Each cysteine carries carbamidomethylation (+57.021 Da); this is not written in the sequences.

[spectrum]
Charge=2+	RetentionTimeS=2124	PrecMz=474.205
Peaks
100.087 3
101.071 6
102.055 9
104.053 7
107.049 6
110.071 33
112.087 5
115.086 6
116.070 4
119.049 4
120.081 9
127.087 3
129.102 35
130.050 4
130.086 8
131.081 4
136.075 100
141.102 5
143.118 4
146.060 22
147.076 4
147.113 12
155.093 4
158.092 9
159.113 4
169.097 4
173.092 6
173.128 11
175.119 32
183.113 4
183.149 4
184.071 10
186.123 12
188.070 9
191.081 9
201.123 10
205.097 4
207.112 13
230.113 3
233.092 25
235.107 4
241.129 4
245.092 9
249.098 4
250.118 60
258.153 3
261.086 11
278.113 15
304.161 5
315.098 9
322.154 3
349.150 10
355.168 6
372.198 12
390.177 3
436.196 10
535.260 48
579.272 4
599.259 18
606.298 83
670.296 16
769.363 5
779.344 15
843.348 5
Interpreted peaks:
* 175.12 = y1 +R
* 322.15 = y2 +M(ox)
* 436.20 = y3 +N
* 599.26 = y4 +Y
* 670.30 = y5 +A
* 278.11 = b2 +NY
* 349.15 = b3 +A
* 158.09 = y1-NH3
* 258.15 = y2-CH4SO
* 372.20 = y3-CH4SO
* 535.26 = y4-CH4SO
* 606.30 = y5-CH4SO
* 769.36 = y6-CH4SO
* 261.09 = b2-NH3
* 250.12 = a2
* 104.05 = imm. M
* 112.09 = imm. R-NH3
* 136.08 = imm. Y
Possible sequences:
1) NYAYNM(ox)R: confident
PTMs: oxidation on M6 | Molecular formula: C40H58N12O13S | Calculated monoisotopic mass: 946.3967 Da | Matched intensity: 54% | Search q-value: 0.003 | Specificity: one end was not made by the enzyme | Order not shown by the fragments: N1-Y2

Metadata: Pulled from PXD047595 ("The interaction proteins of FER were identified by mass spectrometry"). Sampled organism(s): Arabidopsis thaliana. Proteins were proteolysed with trypsin. Fragment spectra were generated by HCD and measured on Q Exactive Plus.